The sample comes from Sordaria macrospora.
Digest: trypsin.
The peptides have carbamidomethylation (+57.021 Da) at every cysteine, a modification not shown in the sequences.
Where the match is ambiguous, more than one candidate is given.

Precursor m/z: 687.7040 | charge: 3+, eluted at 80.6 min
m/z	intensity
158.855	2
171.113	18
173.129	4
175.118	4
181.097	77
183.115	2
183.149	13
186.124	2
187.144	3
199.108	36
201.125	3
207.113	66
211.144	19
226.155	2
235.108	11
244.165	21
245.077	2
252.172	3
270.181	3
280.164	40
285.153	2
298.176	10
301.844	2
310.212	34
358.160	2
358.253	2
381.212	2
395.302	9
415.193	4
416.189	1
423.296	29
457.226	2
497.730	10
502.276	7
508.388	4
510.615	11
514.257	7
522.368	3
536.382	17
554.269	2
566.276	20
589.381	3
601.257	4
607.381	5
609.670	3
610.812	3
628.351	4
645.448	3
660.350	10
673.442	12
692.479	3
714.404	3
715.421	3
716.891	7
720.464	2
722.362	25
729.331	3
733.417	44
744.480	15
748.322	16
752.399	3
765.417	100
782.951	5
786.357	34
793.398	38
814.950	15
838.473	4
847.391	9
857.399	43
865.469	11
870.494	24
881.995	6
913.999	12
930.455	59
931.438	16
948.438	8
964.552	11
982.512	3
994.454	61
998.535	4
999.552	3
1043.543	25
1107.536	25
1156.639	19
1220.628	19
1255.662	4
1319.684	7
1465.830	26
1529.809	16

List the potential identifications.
{"AYPTVPIVLLHAGYPFM[+15.9949]R": 0.99}

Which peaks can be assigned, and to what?
y13 2+ 765.417 | a2 207.113 | y8 994.454 | y8-CH4SO 930.455 | y13-CH4SO 2+ 733.417 | y7 857.399 | internal PTV-H2O 280.164 | y7-CH4SO 793.398 | y6 786.357 | internal VPI 310.212 | internal PIVL 423.296 | y13-CH4SO 1465.830 | y9-CH4SO 1043.543 | y6-CH4SO 722.362 | y9 1107.536 | b16 2+ 870.494 | y4 566.276 | y10 1220.628 | internal PIVLL 536.382 | y13 1529.809 | y14 2+ 814.950 | internal PIVLLH 673.442 | y16 2+ 913.999 | b2 235.108 | y15 2+ 865.469 | internal PTV 298.176 | y11 2+ 660.350 | y8 2+ 497.730 | b5-H2O 514.257 | y12 2+ 716.891 | y4-CH4SO 502.276 | y11 1319.684 | y16-CH4SO 2+ 881.995 | y14-CH4SO 2+ 782.951 | internal PTVPIV 607.381 | y11-CH4SO 2+ 628.351 | b4-H2O 415.193 | y1 175.118 | y10 2+ 610.812 | y16 3+ 609.670 | y5 729.331 | y9 2+ 554.269